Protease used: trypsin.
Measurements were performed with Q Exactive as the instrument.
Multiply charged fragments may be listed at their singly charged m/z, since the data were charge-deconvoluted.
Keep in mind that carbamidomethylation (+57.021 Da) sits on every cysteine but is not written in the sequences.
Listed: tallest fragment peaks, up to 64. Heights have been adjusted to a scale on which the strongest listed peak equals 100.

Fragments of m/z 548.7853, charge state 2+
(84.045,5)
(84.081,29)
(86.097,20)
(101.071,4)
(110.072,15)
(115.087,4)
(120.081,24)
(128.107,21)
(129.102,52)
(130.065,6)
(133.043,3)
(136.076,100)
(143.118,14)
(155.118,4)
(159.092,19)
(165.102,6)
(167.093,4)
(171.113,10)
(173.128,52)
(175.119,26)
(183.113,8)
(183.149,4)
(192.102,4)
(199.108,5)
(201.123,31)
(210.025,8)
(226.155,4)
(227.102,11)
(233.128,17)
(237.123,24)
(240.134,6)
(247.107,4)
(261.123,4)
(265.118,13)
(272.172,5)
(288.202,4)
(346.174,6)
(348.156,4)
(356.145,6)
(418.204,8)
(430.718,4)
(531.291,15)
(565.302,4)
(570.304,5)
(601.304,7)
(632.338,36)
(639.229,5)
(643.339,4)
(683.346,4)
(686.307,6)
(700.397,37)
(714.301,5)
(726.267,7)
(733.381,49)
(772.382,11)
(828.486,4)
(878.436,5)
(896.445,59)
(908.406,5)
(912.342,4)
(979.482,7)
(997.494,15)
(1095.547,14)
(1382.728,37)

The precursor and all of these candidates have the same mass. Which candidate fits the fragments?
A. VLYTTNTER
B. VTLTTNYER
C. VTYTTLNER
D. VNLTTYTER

C, that is, VTYTTLNER. Matched ions (b and y): 2 for A, 4 for B, 8 for C and 2 for D.

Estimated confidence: 0.99
Peak labels: immonium E-H2O 84.05; immonium L/I 86.10; immonium Y 136.08; a(2)+ 173.13; y(1)+ 175.12; b(2)-H2O+ 183.11; b(2)+ 201.12; int. TY-CO 237.12; int. TY-H2O 247.11; int. TY 265.12; b(3)-H2O+ 346.17; y(3)+ 418.20; y(4)+ 531.29; y(5)+ 632.34; y(6)+ 733.38; y(7)-H2O+ 878.44; y(7)+ 896.45; y(8)-H2O+ 979.48; y(8)+ 997.49